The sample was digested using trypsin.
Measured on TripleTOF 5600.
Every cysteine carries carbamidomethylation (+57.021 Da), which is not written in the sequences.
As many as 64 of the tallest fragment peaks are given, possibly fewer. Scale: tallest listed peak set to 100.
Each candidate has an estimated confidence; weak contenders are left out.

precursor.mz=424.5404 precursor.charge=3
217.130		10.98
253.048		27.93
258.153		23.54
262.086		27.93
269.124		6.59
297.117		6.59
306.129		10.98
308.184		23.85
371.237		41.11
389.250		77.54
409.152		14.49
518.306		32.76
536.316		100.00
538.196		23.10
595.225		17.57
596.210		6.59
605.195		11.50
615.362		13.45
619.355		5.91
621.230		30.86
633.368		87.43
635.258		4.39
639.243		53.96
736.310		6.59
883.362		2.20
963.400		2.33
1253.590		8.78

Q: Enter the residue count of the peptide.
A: 10 amino acid residues.

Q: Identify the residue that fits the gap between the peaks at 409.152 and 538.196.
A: The distance between the peaks is 129.044, which fits the residue mass of glutamate (E), 129.043.

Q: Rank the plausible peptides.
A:
1. NM[Oxidation]FETPFLTR 0.99

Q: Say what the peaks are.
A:
258.15,y(2)-H2O
262.09,b(2)
308.18,y(5)-H2O++
371.24,y(3)-H2O
389.25,y(3)
409.15,b(3)
518.31,y(4)-H2O
536.32,y(4)
538.20,b(4)
615.36,y(5)-H2O
621.23,b(5)-H2O
633.37,y(5)
639.24,b(5)
883.36,b(7)